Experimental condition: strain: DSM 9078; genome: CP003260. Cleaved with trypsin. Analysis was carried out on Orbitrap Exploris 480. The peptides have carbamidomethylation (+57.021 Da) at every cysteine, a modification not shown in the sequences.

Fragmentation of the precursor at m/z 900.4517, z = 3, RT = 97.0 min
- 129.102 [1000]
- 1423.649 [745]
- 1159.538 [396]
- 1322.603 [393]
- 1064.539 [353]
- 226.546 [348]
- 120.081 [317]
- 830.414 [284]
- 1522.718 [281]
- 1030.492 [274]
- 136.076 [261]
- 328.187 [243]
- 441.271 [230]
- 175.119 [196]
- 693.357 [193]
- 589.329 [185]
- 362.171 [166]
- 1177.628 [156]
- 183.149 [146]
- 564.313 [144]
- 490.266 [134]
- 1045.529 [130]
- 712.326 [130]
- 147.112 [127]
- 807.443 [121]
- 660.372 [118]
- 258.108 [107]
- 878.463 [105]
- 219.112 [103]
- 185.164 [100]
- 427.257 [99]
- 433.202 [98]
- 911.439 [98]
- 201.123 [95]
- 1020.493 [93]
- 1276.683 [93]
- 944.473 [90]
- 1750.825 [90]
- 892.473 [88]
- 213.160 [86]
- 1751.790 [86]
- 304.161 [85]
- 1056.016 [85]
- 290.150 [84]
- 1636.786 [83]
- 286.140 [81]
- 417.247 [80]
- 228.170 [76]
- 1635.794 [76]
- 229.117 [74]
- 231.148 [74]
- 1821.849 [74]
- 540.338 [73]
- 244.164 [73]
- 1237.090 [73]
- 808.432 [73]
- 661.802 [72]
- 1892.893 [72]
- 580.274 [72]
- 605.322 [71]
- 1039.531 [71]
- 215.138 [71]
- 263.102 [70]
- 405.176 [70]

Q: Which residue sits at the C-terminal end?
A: Arginine (R).

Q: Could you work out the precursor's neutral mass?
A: 2698.333 Da, calculated as (m/z − 1.00728) × 3.

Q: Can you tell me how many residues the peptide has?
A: Peptide length = 23 residues.

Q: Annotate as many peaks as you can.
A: 175.119 [y1 +R], 304.161 [y2 +E], 417.247 [y3 +I], 564.313 [y4 +F], 693.357 [y5 +E], 830.414 [y6 +H], 1030.492 [y8 +EA], 1159.538 [y9 +E], 580.274 [y9²⁺], 1322.603 [y10 +Y], 661.802 [y10²⁺], 1423.649 [y11 +T], 712.326 [y11²⁺], 1522.718 [y12 +V], 1635.794 [y13 +L], 1750.825 [y14 +D], 1821.849 [y15 +A], 911.439 [y15²⁺], 1892.893 [y16 +A], 1020.493 [y17²⁺ +F], 1056.016 [y18²⁺ +A], 228.170 [b2 +KV], 490.266 [b4 +FD], 589.329 [b5 +V], 660.372 [b6 +A], 807.443 [b7 +F], 878.463 [b8 +A], 1064.539 [b10 +AD], 1177.628 [b11 +L], 1276.683 [b12 +V], 185.164 [internal-LV-CO], 201.123 [internal-VT], 213.160 [internal-LV], 219.112 [internal-AF], 229.117 [internal-DL], 258.108 [internal-AAD], 263.102 [internal-FD], 286.140 [internal-DVA], 290.150 [internal-AFA], 328.187 [internal-DLV], 362.171 [internal-VFD], 405.176 [internal-FAAD], 120.081 [F immonium], 136.076 [Y immonium], 1636.786 [y13 13C]

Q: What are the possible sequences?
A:
- KVFDVAFAADLVTYEEAHEFIER [0.99]

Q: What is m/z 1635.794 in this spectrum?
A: It is y13 at m/z 1635.794: the last 13 residues (LVTYEEAHEFIER), charge 1+.

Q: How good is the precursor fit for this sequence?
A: The calculated value is m/z 900.4499, and the resulting error is +2.0 ppm.